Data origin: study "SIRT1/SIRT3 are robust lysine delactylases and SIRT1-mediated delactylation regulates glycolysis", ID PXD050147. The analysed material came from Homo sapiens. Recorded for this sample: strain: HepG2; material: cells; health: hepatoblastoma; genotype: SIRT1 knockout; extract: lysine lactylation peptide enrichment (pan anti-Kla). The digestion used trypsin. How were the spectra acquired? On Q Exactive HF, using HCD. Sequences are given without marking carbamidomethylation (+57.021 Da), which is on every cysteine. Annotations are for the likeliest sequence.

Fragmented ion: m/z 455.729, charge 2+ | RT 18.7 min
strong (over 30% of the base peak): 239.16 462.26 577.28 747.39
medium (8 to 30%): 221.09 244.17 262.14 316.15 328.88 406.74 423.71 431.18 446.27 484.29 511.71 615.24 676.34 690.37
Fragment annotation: b2 at 221.09 | y2 at 262.14 | int(DK(lac)) at 316.15 | int(DK(lac)D) at 431.18 | y3 at 462.26 | y4 at 577.28 | y5 at 690.37 | y6 at 747.39
Peptide call: YGIDK(lac)DK, 0.70
Neutral mass: 909.443 Da